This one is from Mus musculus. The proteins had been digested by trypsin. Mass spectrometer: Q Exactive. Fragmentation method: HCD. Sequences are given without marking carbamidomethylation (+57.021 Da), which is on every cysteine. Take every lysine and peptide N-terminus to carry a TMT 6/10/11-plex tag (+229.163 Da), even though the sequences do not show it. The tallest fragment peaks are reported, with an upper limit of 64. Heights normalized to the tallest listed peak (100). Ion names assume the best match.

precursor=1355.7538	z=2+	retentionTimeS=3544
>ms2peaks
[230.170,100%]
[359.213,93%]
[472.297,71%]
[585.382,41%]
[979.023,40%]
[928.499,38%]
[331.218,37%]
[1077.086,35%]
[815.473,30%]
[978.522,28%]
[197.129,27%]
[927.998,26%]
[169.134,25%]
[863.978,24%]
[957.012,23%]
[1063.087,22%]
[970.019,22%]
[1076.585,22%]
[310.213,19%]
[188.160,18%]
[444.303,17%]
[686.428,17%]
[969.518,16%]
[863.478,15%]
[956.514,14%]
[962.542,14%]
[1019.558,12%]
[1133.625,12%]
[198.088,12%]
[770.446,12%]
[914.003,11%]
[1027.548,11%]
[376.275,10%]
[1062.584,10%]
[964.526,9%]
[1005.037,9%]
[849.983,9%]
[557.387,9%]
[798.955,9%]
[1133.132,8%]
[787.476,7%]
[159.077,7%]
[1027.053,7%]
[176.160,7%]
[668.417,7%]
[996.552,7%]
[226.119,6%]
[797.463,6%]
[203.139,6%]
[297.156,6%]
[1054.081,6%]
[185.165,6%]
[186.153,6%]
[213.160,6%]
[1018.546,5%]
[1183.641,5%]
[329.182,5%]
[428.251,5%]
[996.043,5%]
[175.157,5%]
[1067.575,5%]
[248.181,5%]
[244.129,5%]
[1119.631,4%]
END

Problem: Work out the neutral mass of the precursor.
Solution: By the relation M = (m/z − 1.00728) × 2, M is 2709.493 Da.

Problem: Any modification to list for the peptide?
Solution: None to report.

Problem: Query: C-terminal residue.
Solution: Leucine or isoleucine, symbol L/I.

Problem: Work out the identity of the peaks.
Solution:
| m/z | ion |
|---|---|
| 203.139 | y2 |
| 359.213 | b1 |
| 472.297 | b2 |
| 585.382 | b3 |
| 686.428 | b4 |
| 815.473 | b5 |
| 962.542 | b6 |
| 1019.558 | b7 |
| 798.955 | b10++ |
| 863.478 | b11++ |
| 927.998 | b12++ |
| 978.522 | b13++ |
| 1027.053 | b14++ |
| 1076.585 | b15++ |
| 1133.132 | b16++ |
| 329.182 | y4-H2O |
| 428.251 | y5-H2O |
| 668.417 | b4-H2O |
| 797.463 | b5-H2O |
| 969.518 | b13-H2O++ |
| 1018.546 | b14-NH3++ |
| 1067.575 | b15-H2O++ |
| 331.218 | a1 |
| 444.303 | a2 |
| 557.387 | a3 |
| 787.476 | a5 |
| 159.077 | int. SA |
| 169.134 | int. PV-CO |
| 185.165 | int. VI-CO |
| 197.129 | int. PV |
| 213.160 | int. VI |
| 226.119 | int. VGS-H2O |
| 244.129 | int. VGS |
| 310.213 | int. PVI |
| 230.170 | tag ion |
| 863.978 | b11++ 13C |
| 928.499 | b12++ 13C |
| 970.019 | b13-H2O++ 13C |
| 979.023 | b13++ 13C |
| 1027.548 | b14++ 13C |
| 1077.086 | b15++ 13C |
| 1133.625 | b16++ 13C |

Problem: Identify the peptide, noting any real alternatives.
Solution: ELLTEFGYKGEETPVIVGSAL
How sure: almost certain, 99%